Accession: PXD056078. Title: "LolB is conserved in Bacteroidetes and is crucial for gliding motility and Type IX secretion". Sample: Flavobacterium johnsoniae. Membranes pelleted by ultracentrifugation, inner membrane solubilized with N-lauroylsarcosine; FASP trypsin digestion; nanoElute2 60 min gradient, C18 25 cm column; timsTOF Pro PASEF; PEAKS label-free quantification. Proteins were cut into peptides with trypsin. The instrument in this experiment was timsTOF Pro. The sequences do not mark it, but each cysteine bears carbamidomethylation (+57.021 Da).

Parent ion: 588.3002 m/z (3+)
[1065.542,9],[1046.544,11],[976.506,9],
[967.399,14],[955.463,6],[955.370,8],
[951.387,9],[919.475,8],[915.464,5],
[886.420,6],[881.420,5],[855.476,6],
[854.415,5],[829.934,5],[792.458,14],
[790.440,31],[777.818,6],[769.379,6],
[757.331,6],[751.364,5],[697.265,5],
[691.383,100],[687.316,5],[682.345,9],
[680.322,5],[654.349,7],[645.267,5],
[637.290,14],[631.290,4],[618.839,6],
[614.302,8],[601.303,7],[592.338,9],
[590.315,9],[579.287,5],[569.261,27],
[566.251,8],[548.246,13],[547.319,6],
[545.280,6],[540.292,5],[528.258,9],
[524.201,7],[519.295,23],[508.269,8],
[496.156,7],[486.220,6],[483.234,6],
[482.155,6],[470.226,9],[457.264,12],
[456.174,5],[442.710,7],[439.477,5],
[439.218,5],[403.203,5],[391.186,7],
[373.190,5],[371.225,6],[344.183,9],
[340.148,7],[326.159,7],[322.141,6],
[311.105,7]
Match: NEIETISGEVTAMQIK
How sure: 90%
Molecular formula: C74H127N19O28S | Calculated monoisotopic mass: 1761.8819 Da | Mass error: -1.8 ppm | Bond coverage: 6 of 15
Peaks accounted for: 519.295: y4, 691.383: y6, 790.440: y7, 919.475: y8, 976.506: y9, 486.220: b4, 371.225: y3-NH3, 340.148: b3-NH3, 569.261: b5-H2O, 682.345: b6-H2O, 769.379: b7-H2O, 344.183: internal IET, 373.190: internal MQI, 457.264: internal IETI